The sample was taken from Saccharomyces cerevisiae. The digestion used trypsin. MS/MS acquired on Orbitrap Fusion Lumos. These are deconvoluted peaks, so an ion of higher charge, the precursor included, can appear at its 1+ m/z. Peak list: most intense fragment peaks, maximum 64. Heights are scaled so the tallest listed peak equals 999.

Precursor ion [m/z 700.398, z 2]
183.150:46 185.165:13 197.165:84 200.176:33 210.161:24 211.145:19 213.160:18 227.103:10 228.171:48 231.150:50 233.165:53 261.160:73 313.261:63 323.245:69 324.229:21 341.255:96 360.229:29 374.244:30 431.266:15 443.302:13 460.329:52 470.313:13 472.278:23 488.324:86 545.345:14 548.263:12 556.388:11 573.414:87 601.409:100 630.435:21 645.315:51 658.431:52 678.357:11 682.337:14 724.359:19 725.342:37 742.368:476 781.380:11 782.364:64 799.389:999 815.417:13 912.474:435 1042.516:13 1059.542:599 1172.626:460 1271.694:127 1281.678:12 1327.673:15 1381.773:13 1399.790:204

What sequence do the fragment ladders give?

In neutral form, the 2+ precursor at m/z 700.398 has a mass of 1398.781 Da.

y ladder, starting at 19.018 for water plus a proton, read from the C-terminus:
y? 548.263: +529.245 = a stretch of undetermined residues
y? 645.315: +97.052 = P
y? 742.368: +97.053 = P
y? 799.389: +57.021 = G
y? 912.474: +113.085 = L/I
y? 1059.542: +147.068 = F
y? 1172.626: +113.084 = L/I
y? 1271.694: +99.068 = V
From the last y ion to the intact peptide (MH+): 128.09 = K

From a start of one proton (1.007), the b ions read from the N-terminal end:
b2 228.171: +227.164 = a mass that would fit K + V
b3 341.255: +113.084 = L/I
b4 488.324: +147.069 = F
b5 601.409: +113.085 = L/I
b6 658.431: +57.022 = G

Combined: KVLFLGPP[gap 529.245]. These steps give only the mass of each gap. L stands for leucine or isoleucine, which have the same mass.

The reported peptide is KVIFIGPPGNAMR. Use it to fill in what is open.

Gap 529.245 -> GNAMR (529.243)
Its calculated mass is 1398.781 Da, and the precursor gives 1398.781.

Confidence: 0.99
Peak annotations:
  799.389 y_8
  1059.542 y_10
  742.368 y_7
  1172.626 y_11
  912.474 y_9
  1399.790 p
  1271.694 y_12
  601.409 b_5
  341.255 b_3
  573.414 a_5
  488.324 b_4
  261.160 internal IF
  323.245 b_3-H2O
  782.364 y_8-NH3
  313.261 a_3
  233.165 internal IF-CO
  460.329 a_4
  658.431 b_6
  645.315 y_6
  228.171 b_2
  725.342 y_7-NH3
  200.176 a_2
  374.244 internal IFI
  360.229 internal VIF
  210.161 b_2-H2O
  324.229 b_3-NH3
  630.435 a_6
  211.145 b_2-NH3
  213.160 internal VI
  431.266 internal IFIG
  470.313 b_4-H2O
  1042.516 y_10-NH3
  185.165 internal VI-CO
  548.263 y_5